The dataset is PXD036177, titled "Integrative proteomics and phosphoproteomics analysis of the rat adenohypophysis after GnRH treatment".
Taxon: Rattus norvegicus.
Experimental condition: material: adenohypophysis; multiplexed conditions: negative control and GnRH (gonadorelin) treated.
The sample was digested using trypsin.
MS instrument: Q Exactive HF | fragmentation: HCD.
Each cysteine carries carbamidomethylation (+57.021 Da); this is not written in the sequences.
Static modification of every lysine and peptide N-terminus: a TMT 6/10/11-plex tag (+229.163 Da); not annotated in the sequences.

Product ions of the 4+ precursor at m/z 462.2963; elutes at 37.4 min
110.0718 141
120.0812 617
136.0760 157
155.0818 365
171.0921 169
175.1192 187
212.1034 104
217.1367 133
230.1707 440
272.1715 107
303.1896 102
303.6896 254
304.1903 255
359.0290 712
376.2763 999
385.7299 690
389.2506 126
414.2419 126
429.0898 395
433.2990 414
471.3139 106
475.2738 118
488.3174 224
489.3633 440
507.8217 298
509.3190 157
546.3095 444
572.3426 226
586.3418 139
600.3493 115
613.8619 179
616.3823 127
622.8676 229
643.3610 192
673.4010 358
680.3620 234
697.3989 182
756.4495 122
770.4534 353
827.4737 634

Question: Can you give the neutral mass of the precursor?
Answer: With 1.00728 as the proton mass, (m/z − 1.00728) × 4 = 1845.156 Da.

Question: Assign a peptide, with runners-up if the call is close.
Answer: KQLADETLLK
Match confidence: 99%
Competing matches: none found

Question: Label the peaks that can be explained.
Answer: tag ion = 230.1707; y1 = 376.2763; y2 = 489.3633; b5^2 = 507.8217; b6^2 = 572.3426; b7-18^2 = 613.8619; b7^2 = 622.8676

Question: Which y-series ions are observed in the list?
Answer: y1 and y2.